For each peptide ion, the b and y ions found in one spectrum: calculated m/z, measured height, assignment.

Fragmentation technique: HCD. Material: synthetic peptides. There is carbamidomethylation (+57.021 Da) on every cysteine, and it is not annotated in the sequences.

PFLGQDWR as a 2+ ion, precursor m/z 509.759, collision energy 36
{175.119, 48.0} = y1,
{245.128, 46.0} = b2,
{358.213, 5.0} = b3,
{361.198, 100.0} = y2,
{476.225, 3.0} = y3,
{604.284, 3.0} = y4,
{661.305, 45.0} = y5,
{774.389, 65.0} = y6,
{921.458, 42.0} = y7

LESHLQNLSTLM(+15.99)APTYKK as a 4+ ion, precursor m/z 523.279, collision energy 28
{147.113, 22.4} = y1,
{243.134, 32.8} = b2,
{275.208, 9.0} = y2,
{318.689, 35.8} = y5^2,
{354.208, 13.4} = y6^2,
{354.687, 9.0} = b6^2,
{411.709, 19.4} = b7^2,
{427.726, 22.4} = y7^2,
{438.271, 3.0} = y3,
{467.225, 10.4} = b4,
{468.251, 14.9} = b8^2,
{484.268, 31.3} = y8^2,
{511.767, 9.0} = b9^2,
{534.792, 34.3} = y9^2,
{539.319, 11.9} = y4,
{562.291, 16.4} = b10^2,
{578.308, 100.0} = y10^2,
{580.309, 16.4} = b5,
{587.650, 13.4} = y15^3,
{616.661, 61.2} = y16^3,
{618.833, 3.0} = b11^2,
{634.850, 16.4} = y11^2,
{636.372, 92.5} = y5,
{648.668, 3.0} = b17^3,
{659.675, 59.7} = y17^3,
{691.871, 31.3} = y12^2,
{707.409, 62.7} = y6,
{755.900, 6.0} = y13^2,
{812.442, 16.4} = y14^2,
{822.410, 49.2} = b7,
{854.444, 56.7} = y7,
{935.495, 10.4} = b8,
{967.528, 13.4} = y8,
{1068.576, 9.0} = y9,
{1123.574, 4.5} = b10,
{1155.608, 7.5} = y10

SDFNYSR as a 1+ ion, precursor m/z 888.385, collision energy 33
{175.119, 17.0} = y1,
{203.066, 4.0} = b2,
{262.151, 4.0} = y2,
{350.135, 8.0} = b3,
{425.214, 3.0} = y3,
{464.178, 14.0} = b4,
{539.257, 2.0} = y4,
{627.241, 7.0} = b5,
{686.326, 100.0} = y5

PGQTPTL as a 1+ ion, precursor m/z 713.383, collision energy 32
{155.081, 8.0} = b2,
{233.150, 15.0} = y2,
{283.140, 100.0} = b3,
{330.202, 87.0} = y3,
{384.188, 97.0} = b4,
{431.250, 33.0} = y4,
{481.241, 8.0} = b5,
{582.288, 9.0} = b6

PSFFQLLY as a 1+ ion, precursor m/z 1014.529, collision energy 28
{182.081, 1.0} = y1,
{185.092, 9.0} = b2,
{295.165, 2.0} = y2,
{332.160, 38.0} = b3,
{408.249, 2.0} = y3,
{479.229, 37.0} = b4,
{607.287, 91.0} = b5,
{683.376, 2.0} = y5,
{720.372, 100.0} = b6,
{833.456, 30.0} = b7

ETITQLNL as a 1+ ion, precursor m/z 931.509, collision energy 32
{231.098, 97.6} = b2,
{246.145, 45.2} = y2,
{344.182, 92.9} = b3,
{359.229, 33.3} = y3,
{445.229, 100.0} = b4,
{487.287, 19.0} = y4,
{573.288, 76.2} = b5,
{588.335, 16.7} = y5,
{686.372, 73.8} = b6,
{800.415, 19.0} = b7

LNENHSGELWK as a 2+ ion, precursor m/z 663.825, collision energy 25
{147.113, 57.0} = y1,
{228.134, 42.0} = b2,
{333.192, 55.0} = y2,
{357.177, 24.0} = b3,
{428.719, 5.0} = y7^2,
{441.191, 1.0} = b8^2,
{446.276, 23.0} = y3,
{471.220, 9.0} = b4,
{485.741, 23.0} = y8^2,
{497.733, 2.0} = b9^2,
{550.262, 58.0} = y9^2,
{575.319, 4.0} = y4,
{590.773, 12.0} = b10^2,
{607.283, 100.0} = y10^2,
{608.279, 26.0} = b5,
{632.340, 23.0} = y5,
{695.311, 16.0} = b6,
{719.372, 51.0} = y6,
{752.332, 3.0} = b7,
{856.431, 37.0} = y7,
{881.375, 37.0} = b8,
{970.474, 32.0} = y8,
{994.459, 65.0} = b9,
{1099.517, 37.0} = y9,
{1180.538, 41.0} = b10,
{1213.560, 6.0} = y10

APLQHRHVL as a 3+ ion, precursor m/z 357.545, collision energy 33
{132.102, 22.0} = y1,
{169.097, 10.0} = b2,
{231.170, 16.0} = y2,
{331.198, 26.0} = y5^2,
{368.229, 18.0} = y3,
{395.228, 32.0} = y6^2,
{451.770, 52.0} = y7^2,
{500.296, 20.0} = y8^2,
{524.330, 31.0} = y4,
{661.389, 100.0} = y5,
{703.400, 3.0} = b6,
{789.448, 82.0} = y6,
{902.532, 31.0} = y7

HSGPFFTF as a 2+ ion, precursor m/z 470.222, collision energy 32
{166.086, 100.0} = y1,
{225.098, 25.0} = b2,
{267.134, 45.0} = y2,
{282.120, 12.0} = b3,
{379.172, 8.0} = b4,
{526.241, 85.0} = b5,
{673.309, 43.0} = b6,
{774.357, 5.0} = b7

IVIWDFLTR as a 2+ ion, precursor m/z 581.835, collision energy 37
{175.119, 18.0} = y1,
{213.160, 74.0} = b2,
{276.167, 8.0} = y2,
{326.244, 3.0} = b3,
{389.251, 7.0} = y3,
{536.319, 71.0} = y4,
{651.346, 59.0} = y5,
{837.425, 98.0} = y6,
{950.509, 100.0} = y7,
{1049.578, 14.0} = y8

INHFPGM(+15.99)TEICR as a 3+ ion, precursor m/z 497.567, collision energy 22
{175.119, 10.0} = y1,
{228.134, 7.0} = b2,
{289.142, 2.0} = y4^2,
{333.672, 9.0} = b6^2,
{335.150, 24.0} = y2,
{339.666, 23.0} = y5^2,
{365.193, 15.0} = b3,
{407.189, 53.0} = b7^2,
{413.183, 13.0} = y6^2,
{448.234, 100.0} = y3,
{457.713, 24.0} = b8^2,
{490.220, 30.0} = y8^2,
{512.262, 27.0} = b4,
{522.234, 24.0} = b9^2,
{563.755, 12.0} = y9^2,
{577.276, 52.0} = y4,
{578.776, 3.0} = b10^2,
{609.314, 2.0} = b5,
{632.284, 10.0} = y10^2,
{666.336, 27.0} = b6,
{678.324, 98.0} = y5,
{689.306, 33.0} = y11^2,
{813.371, 15.0} = b7,
{825.359, 3.0} = y6,
{882.381, 5.0} = y7,
{914.419, 4.0} = b8,
{979.434, 4.0} = y8,
{1043.462, 3.0} = b9